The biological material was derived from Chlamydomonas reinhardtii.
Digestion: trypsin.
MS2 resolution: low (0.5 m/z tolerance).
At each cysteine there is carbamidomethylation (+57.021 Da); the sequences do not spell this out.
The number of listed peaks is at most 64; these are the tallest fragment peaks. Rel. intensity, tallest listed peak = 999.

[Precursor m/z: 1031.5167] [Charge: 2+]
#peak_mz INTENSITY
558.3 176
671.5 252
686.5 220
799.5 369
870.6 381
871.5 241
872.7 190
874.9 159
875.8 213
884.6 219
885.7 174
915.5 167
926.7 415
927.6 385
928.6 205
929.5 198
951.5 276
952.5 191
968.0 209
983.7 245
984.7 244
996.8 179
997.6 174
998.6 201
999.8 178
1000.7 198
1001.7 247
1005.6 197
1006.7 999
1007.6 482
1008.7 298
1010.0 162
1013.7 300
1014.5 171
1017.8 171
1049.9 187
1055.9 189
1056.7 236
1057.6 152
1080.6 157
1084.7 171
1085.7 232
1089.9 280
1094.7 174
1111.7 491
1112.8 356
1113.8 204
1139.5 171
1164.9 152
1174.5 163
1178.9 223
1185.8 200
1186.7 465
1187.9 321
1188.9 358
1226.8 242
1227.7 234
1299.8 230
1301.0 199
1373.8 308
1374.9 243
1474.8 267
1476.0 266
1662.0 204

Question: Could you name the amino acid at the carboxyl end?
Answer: Residue: lysine (K).

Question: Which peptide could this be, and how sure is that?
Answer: AGGECLTFDQLALQRPTGK (prob. 0.99)

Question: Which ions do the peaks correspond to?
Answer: y5 = 558.3 | y6 = 686.5 | y7 = 799.5 | y8 = 870.6 | y8 isotope = 871.5 | b9 = 951.5 | b9 isotope = 952.5 | y9 = 983.7 | y10-NH3 = 1094.7 | y10 = 1111.7 | y10 isotope = 1112.8 | b11-H2O = 1174.5 | y11 = 1226.8 | y11 isotope = 1227.7 | y12 = 1373.8 | y12 isotope = 1374.9 | y13 = 1474.8 | y13 isotope = 1476.0